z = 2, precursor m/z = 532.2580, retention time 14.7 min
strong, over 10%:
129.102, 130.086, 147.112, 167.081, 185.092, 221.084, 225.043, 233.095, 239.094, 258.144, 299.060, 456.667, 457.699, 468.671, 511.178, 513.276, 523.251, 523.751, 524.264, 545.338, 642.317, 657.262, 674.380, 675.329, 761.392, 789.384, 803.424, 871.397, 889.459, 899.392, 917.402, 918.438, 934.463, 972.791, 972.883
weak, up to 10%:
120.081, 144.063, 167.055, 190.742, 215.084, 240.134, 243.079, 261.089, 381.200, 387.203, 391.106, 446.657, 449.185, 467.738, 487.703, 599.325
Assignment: EMEERIEK (very high)
Calculated mass: 1062.5016 Da
Error: -0.1 ppm
Bond coverage: 5 of 7
Source protein: Dynein heavy chain (SS50377_15593, V6LJN2)
Species: Spironucleus salmonicida
Order not shown by the fragments: R5-E7
Labelled peaks: 129.10 = y1-H2O, 130.09 = y1-NH3, 147.11 = y1, 233.10 = a2, 243.08 = b2-H2O, 258.14 = y2-H2O, 261.09 = b2, 467.74 = y7 2+, 523.25 = precursor-H2O 2+, 523.75 = precursor-H2O 2+ iso1, 545.34 = y4, 657.26 = b5-H2O, 674.38 = y5, 803.42 = y6, 899.39 = b7-H2O, 917.40 = b7, 934.46 = y7

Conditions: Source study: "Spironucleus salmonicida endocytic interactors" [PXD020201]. Species sampled: Spironucleus salmonicida. The sample: extract: native anti-HA co-immunoprecipitation eluate. For digestion, trypsin was used. Data acquired on Orbitrap Fusion Lumos.